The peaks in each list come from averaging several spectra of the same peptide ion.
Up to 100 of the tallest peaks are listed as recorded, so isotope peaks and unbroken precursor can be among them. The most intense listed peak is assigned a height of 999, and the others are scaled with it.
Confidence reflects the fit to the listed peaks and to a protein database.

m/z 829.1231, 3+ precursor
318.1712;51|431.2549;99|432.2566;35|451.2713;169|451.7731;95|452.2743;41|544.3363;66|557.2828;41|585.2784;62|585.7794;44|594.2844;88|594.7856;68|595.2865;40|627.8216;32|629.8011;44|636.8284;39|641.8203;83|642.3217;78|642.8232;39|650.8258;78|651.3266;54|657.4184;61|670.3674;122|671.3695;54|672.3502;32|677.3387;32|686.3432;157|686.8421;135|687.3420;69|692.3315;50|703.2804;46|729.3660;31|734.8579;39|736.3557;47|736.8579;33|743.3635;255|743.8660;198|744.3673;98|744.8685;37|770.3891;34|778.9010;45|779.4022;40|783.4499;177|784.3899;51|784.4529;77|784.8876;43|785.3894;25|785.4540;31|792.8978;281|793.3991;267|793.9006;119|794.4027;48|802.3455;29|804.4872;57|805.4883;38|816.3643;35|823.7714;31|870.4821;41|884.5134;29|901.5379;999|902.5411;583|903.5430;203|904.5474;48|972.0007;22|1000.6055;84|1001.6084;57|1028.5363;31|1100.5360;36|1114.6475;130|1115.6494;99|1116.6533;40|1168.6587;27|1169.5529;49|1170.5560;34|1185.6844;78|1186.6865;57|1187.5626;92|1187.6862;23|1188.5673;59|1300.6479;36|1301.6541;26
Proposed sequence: KELDALLSDDSLANVPFLILGNK (very high)
Mods: none
Explained intensity: 91%
Marked peaks:
mz,ion
318.1712,y3
431.2549,y4
432.2566,y4 iso1
451.2713,y8^2
451.7731,y8^2 iso1
452.2743,y8^2 iso2
544.3363,y5
557.2828,b5
585.2784,b11-18^2
585.7794,b11-18^2 iso1
594.2844,b11^2
594.7856,b11^2 iso1
595.2865,b11^2 iso2
641.8203,b12-18^2
642.3217,b12-18^2 iso1
642.8232,b12-18^2 iso2
650.8258,b12^2
651.3266,b12^2 iso1
657.4184,y6
670.3674,b6
671.3695,b6 iso1
677.3387,b13-18^2
686.3432,b13^2
686.8421,b13^2 iso1
687.3420,b13^2 iso2
734.8579,b14-17^2
743.3635,b14^2
743.8660,b14^2 iso1
744.3673,b14^2 iso2
744.8685,b14^2 iso3
783.4499,b7
784.3899,b15-17^2
784.4529,b7 iso1
784.8876,b15-17^2 iso1
785.3894,b15-17^2 iso2
785.4540,b7 iso2
792.8978,b15^2
793.3991,b15^2 iso1
793.9006,b15^2 iso2
794.4027,b15^2 iso3
804.4872,y7
805.4883,y7 iso1
870.4821,b8
884.5134,y8-17
901.5379,y8
902.5411,y8 iso1
903.5430,y8 iso2
904.5474,y8 iso3
1000.6055,y9
1001.6084,y9 iso1
1100.5360,b10
1114.6475,y10
1115.6494,y10 iso1
1116.6533,y10 iso2
1168.6587,y11-17
1169.5529,b11-18
1170.5560,b11-18 iso1
1185.6844,y11
1186.6865,y11 iso1
1187.5626,b11
1187.6862,y11 iso2
1188.5673,b11 iso1
1300.6479,b12
1301.6541,b12 iso1

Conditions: organism=Zea mays. The method of fragmentation was CID.